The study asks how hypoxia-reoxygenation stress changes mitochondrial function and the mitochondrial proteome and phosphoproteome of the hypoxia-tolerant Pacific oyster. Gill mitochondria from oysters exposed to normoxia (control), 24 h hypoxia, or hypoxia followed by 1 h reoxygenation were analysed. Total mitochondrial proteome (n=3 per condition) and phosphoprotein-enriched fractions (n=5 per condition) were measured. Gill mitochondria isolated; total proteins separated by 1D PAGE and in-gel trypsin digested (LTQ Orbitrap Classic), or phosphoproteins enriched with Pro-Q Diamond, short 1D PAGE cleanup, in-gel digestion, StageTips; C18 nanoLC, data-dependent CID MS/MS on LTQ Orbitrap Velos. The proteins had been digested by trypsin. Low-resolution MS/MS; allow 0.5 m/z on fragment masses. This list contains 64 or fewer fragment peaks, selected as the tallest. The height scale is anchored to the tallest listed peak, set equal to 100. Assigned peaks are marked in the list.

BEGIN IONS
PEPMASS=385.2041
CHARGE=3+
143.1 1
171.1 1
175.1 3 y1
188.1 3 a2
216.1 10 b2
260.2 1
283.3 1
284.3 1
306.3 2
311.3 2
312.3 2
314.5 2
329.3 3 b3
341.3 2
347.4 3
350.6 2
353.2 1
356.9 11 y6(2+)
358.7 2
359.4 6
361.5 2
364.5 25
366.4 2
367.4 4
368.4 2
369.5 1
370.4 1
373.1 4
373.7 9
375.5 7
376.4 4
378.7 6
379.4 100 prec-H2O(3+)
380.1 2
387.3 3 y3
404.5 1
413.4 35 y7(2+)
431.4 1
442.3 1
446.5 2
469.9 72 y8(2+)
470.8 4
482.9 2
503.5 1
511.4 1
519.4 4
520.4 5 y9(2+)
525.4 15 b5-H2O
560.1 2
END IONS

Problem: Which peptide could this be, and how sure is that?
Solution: NTLITSHPDR (near certain)

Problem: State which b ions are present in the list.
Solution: b2 and b3.

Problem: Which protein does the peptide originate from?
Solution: Peripheral plasma membrane protein CASK (A0A8W8IPP4), residues 745 to 754; it is shared, with other genes numbering 2.

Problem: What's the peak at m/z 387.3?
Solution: m/z 387.3, ion y3, the last 3 residues (PDR), charge 1+.

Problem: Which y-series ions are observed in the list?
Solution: y1, y3, y6, y7, y8 and y9.